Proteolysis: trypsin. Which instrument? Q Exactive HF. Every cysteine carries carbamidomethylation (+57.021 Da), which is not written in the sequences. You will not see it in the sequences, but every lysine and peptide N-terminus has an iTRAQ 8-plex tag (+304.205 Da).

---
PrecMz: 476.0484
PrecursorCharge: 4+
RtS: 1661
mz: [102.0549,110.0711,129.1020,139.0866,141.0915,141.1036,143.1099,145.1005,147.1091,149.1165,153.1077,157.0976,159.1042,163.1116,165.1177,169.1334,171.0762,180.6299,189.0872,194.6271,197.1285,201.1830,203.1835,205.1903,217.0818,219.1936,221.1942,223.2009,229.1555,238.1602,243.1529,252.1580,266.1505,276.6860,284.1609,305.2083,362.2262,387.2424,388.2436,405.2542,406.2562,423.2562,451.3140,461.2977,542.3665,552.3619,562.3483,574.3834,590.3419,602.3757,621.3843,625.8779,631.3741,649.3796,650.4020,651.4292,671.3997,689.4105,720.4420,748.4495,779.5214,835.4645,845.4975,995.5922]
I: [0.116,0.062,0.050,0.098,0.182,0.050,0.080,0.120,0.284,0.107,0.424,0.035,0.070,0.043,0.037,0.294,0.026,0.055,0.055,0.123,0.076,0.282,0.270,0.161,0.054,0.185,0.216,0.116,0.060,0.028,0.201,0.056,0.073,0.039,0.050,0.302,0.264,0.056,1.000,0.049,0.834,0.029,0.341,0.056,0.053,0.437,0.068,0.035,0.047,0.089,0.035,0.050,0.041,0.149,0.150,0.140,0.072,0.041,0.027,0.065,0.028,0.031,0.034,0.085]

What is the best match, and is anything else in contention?
TPVSEKVTK (99%)

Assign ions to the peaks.
m/z 451.3140: y1 +K
m/z 552.3619: y2 +T
m/z 276.6860: y2(2+)
m/z 651.4292: y3 +V
m/z 542.3665: y4(2+) +K
m/z 650.4020: y6(2+) +SE
m/z 406.2562: b1 +T
m/z 602.3757: b3 +PV
m/z 689.4105: b4 +S
m/z 625.8779: b6(2+) +EK
m/z 671.3997: b4-18
m/z 574.3834: a3
m/z 284.1609: PVS internal
m/z 649.3796: SEK internal
m/z 748.4495: VSEK internal
m/z 845.4975: PVSEK internal
m/z 102.0549: imm E
m/z 305.2083: whole tag

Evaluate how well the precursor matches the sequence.
We calculate m/z 476.0513, so the error is -6.1 ppm.

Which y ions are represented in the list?
y1, y2, y3, y4 and y6.

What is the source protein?
Albumin (ALB, P02769, Bos taurus), residues 490 to 498; the same sequence is also encoded elsewhere (other genes: 3).